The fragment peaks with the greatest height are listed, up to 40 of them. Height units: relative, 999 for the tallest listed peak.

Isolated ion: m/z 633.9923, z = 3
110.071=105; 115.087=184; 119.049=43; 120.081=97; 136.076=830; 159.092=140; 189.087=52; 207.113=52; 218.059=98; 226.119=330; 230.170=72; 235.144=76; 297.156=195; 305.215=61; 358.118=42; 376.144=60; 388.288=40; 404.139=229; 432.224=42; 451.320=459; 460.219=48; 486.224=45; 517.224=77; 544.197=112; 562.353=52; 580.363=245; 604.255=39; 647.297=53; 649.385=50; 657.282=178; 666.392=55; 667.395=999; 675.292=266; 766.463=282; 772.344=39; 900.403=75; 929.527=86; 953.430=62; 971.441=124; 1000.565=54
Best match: C[+57.0215]GWLSAPQAYVSEK[+304.2071] - 99%
Calculated mass: 1898.9521 Da
Mass error: +1.5 ppm
Intensity explained: 83%
Ions assigned:
110.071=105 = ?; 115.087=184 = ?; 119.049=43 = ?; 120.081=97 = ?; 136.076=830 = immonium Y; 159.092=140 = immonium W; 189.087=52 = ?; 207.113=52 = ?; 218.059=98 = b2; 226.119=330 = internal PQ; 230.170=72 = ?; 235.144=76 = ?; 297.156=195 = internal APQ; 305.215=61 = whole tag; 358.118=42 = ?; 376.144=60 = a3; 388.288=40 = ?; 404.139=229 = b3; 432.224=42 = ?; 451.320=459 = y1; 460.219=48 = internal PQAY; 486.224=45 = ?; 517.224=77 = b4; 544.197=112 = ?; 562.353=52 = y2-H2O; 580.363=245 = y2; 604.255=39 = b5; 647.297=53 = a6; 649.385=50 = y3-H2O; 657.282=178 = b6-H2O; 666.392=55 = ?; 667.395=999 = y3; 675.292=266 = b6; 766.463=282 = y4; 772.344=39 = b7; 900.403=75 = b8; 929.527=86 = y5; 953.430=62 = b9-H2O; 971.441=124 = b9; 1000.565=54 = y6

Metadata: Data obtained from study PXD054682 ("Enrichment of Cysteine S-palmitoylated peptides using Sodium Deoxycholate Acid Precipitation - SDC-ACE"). The study covers Acyrthosiphon pisum and Mus musculus. Proteins were proteolysed with trypsin. Fragmentation type: HCD.